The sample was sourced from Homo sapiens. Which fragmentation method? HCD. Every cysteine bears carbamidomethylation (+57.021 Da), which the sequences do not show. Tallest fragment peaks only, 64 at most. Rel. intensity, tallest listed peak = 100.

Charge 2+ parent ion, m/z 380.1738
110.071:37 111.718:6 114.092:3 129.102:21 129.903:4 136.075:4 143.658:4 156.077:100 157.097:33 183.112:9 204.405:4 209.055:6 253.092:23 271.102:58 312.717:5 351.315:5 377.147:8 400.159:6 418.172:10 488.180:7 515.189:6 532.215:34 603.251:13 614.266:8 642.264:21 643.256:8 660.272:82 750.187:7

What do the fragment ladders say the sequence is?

Given a precursor m/z of 380.1738 and a charge of 2+, the neutral mass equals 758.333 Da.

y series read C-terminus first; origin at water plus a proton (19.018):
y1 156.077: +137.059 = H
y2 271.102: +115.025 = D
y3 418.172: +147.070 = F
y4 532.215: +114.043 = N
y5 603.251: +71.036 = A
y6 660.272: +57.021 = G
Remaining mass between the last y ion and MH+: 99.07 = V

The peptide assignment is VGANFDH, for which the calculated mass is 758.335 Da.

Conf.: firm, 99%
Fragment assignments:
ion	m/z
immonium H	110.071
a2	129.102
y1	156.077
b2	157.097
y2-H2O	253.092
y2	271.102
int. NFD	377.147
y3-H2O	400.159
y3	418.172
y4-NH3	515.189
y4	532.215
y5	603.251
y6-H2O	642.264
y6	660.272